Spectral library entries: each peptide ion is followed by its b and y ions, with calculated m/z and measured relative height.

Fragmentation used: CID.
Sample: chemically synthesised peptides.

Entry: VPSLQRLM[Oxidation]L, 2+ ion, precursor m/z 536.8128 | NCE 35
197.1284 (30) "b2"
279.1373 (30) "y2"
284.1605 (10) "b3"
392.2214 (20) "y3"
397.2445 (30) "b4"
438.7522 (30) "y7++"
471.2655 (140) "b8++"
487.2786 (1000) "y8++"
525.3031 (20) "b5"
548.3225 (50) "y4"
676.3810 (130) "y5"
681.4042 (20) "b6"
789.4651 (50) "y6"
794.4883 (50) "b7"
876.4971 (170) "y7"
973.5499 (30) "y8"

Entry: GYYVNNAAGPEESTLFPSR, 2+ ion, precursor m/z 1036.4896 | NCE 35
359.2037 (330) "y3"
384.1554 (30) "b3"
483.2238 (20) "b4"
506.2722 (420) "y4"
597.2667 (20) "b5"
619.3562 (70) "y5"
645.8199 (10) "y12++"
711.3097 (30) "b6"
720.4039 (100) "y6"
782.3468 (70) "b7"
795.3813 (20) "y15++"
807.4359 (140) "y7"
844.9156 (40) "y16++"
853.3839 (100) "b8"
910.4053 (60) "b9"
926.4472 (70) "y17++"
936.4785 (70) "y8"
1007.9789 (20) "y18++"
1136.5007 (20) "b11"
1162.5739 (360) "y10"
1219.5953 (1000) "y11"
1265.5433 (60) "b12"
1290.6324 (590) "y12"
1352.5753 (30) "b13"
1361.6696 (190) "y13"
1453.6230 (30) "b14"
1475.7125 (100) "y14"
1566.7070 (250) "b15"
1589.7554 (140) "y15"
1688.8239 (10) "y16"
1713.7755 (430) "b16"
1897.8602 (10) "b18"

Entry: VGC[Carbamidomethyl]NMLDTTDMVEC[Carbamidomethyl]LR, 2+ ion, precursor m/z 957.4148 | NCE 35
288.2030 (10) "y2"
317.1278 (20) "b3"
431.1707 (30) "b4"
448.2337 (160) "y3"
562.2112 (80) "b5"
577.2762 (510) "y4"
675.2953 (130) "b6"
676.3447 (340) "y5"
742.3331 (20) "y12++"
790.3222 (200) "b7"
799.3546 (10) "y13++"
807.3851 (250) "y6"
879.3699 (100) "y14++"
891.3699 (90) "b8"
907.8806 (40) "y15++"
922.4121 (350) "y7"
992.4176 (40) "b9"
1023.4598 (360) "y8"
1107.4446 (130) "b10"
1124.5074 (510) "y9"
1238.4850 (190) "b11"
1239.5344 (1000) "y10"
1337.5535 (170) "b12"
1352.6184 (530) "y11"
1466.5961 (100) "b13"
1483.6589 (110) "y12"
1597.7019 (70) "y13"
1626.6267 (30) "b14"
1739.7107 (60) "b15"

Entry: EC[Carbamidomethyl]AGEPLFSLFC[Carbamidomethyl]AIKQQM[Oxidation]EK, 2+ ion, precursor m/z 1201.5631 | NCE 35
418.1391 (20) "b4"
423.1908 (20) "y3"
547.1817 (30) "b5"
551.2494 (20) "y4"
644.2344 (20) "b6"
649.8152 (20) "y10++"
679.3079 (120) "y5"
749.8733 (20) "y12++"
757.3185 (40) "b7"
807.4029 (260) "y6"
823.4075 (40) "y13++"
862.4128 (10) "b15++"
879.9495 (10) "y14++"
904.3869 (90) "b8"
920.4870 (120) "y7"
926.4420 (10) "b16++"
928.4759 (1000) "y15++"
990.4713 (20) "b17++"
991.4189 (140) "b9"
992.9972 (90) "y16++"
1021.5079 (120) "y17++"
1057.0265 (220) "y18++"
1063.9890 (20) "b18++"
1104.5031 (90) "b10"
1128.5104 (60) "b19++"
1137.0417 (230) "y19++"
1151.5547 (290) "y9"
1251.5714 (50) "b11"
1298.6232 (220) "y10"
1411.6021 (150) "b12"
1482.6392 (60) "b13"
1498.7393 (350) "y12"
1595.7233 (110) "b14"
1645.8076 (160) "y13"
1723.8182 (30) "b15"
1758.8917 (20) "y14"
1851.8768 (30) "b16"
1855.9445 (190) "y15"
1979.9354 (30) "b17"